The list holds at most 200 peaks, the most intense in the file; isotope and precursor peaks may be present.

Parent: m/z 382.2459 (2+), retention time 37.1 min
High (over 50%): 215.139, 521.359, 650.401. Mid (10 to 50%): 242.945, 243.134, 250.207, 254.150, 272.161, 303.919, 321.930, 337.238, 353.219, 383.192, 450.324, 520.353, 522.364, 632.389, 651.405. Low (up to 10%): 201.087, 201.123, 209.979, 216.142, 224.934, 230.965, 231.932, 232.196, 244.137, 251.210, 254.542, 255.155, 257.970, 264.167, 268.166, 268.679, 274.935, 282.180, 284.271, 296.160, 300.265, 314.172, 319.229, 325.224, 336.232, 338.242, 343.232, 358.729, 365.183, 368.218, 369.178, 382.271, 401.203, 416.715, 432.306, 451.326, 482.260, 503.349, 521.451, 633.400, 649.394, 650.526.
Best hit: LEALSVK(+4)
Probability: 99%
Modifications: a SILAC label on K7; Calculated mass: 762.4789 Da; Error: -2.2 ppm; Explained intensity: 72%; Bond coverage: 5 of 6; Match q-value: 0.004
Peak annotations:
y2	250.207
y3	337.238
y4	450.324
y5	521.359
y6	650.401
b2	243.134
b3	314.172
y2-H2O	232.196
y3-H2O	319.229
y5-H2O	503.349
y6-H2O	632.389
b3-H2O	296.160
a2	215.139
EA internal	201.087
LS internal	201.123
ALS-H2O internal	254.150
ALS internal	272.161
EALS internal	401.203
a2 iso1	216.142
b2 iso1	244.137
y2 iso1	251.210
ALS-H2O internal iso1	255.155
y3 iso1	338.242
y4 iso1	451.326
y5 iso1	522.364
y6 iso1	651.405

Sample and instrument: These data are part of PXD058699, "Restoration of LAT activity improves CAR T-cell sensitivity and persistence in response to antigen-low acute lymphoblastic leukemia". Sample origin: Homo sapiens. Sample conditions: strain: Jurkat (CD22BBz CAR clone) co-incubated with NALM6; material: cells; time: 15 min co-incubation; extract: phosphopeptides (TiO2 and Fe-NTA enrichment); fraction: high pH fraction 5. Proteins were digested with trypsin. For these measurements the instrument was Q Exactive HF-X and fragmentation was done by HCD.